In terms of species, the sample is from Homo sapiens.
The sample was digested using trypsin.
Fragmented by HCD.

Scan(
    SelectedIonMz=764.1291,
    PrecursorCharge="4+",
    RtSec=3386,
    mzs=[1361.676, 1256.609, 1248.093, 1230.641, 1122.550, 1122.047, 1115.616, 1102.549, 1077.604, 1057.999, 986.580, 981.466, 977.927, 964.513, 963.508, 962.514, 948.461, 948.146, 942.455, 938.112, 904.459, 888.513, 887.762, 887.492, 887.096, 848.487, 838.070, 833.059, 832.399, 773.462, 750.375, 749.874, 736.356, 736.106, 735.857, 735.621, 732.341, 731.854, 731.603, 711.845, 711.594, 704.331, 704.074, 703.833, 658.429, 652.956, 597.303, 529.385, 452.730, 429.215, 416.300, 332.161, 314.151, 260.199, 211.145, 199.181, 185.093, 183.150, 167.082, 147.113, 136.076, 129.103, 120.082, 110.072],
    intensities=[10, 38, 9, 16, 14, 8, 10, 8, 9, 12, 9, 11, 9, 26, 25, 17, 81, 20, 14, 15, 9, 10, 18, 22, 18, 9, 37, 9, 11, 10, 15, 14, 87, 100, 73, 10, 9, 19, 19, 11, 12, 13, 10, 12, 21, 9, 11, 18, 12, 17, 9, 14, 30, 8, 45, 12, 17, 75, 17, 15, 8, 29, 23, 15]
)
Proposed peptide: LPPSFPGN(+0.98)KDELMQHMDEVNDELIRK, probability 0.95
Modifications: deamidation on N8; Molecular formula: C132H209N35O44S2; Precursor mass error: +7.8 ppm; Source protein: Epidermal growth factor receptor kinase substrate 8-like protein 2 (EPS8L2, Q9H6S3); Position in protein: 575-600; Observed mass: 3052.487 Da
Assignments:
| m/z | ion |
|---|---|
| 147.113 | y(1) |
| 416.300 | y(3) |
| 529.385 | y(4) |
| 658.429 | y(5) |
| 773.462 | y(6) |
| 887.492 | y(7) |
| 986.580 | y(8) |
| 1115.616 | y(9) |
| 1230.641 | y(10) |
| 1361.676 | y(11) |
| 749.874 | y(12)²⁺ |
| 1057.999 | y(17)²⁺ |
| 1122.047 | y(18)²⁺ |
| 1256.609 | y(21)²⁺ |
| 838.070 | y(21)³⁺ |
| 887.096 | y(22)³⁺ |
| 948.461 | y(24)³⁺ |
| 711.594 | y(24)⁴⁺ |
| 735.857 | y(25)⁴⁺ |
| 211.145 | b(2) |
| 129.103 | y(1)-H2O |
| 1248.093 | y(21)-NH3²⁺ |
| 183.150 | a(2) |
| 314.151 | PSF-H2O internal |
| 332.161 | PSF internal |
| 429.215 | PPSF internal |
| 110.072 | imm. H |
| 120.082 | imm. F |
| 711.845 | y(24)⁴⁺ 13C |
| 736.106 | y(25)⁴⁺ 13C |
| 736.356 | y(25)⁴⁺ 13C2 |
| 750.375 | y(12)²⁺ 13C |
| 1122.550 | y(18)²⁺ 13C |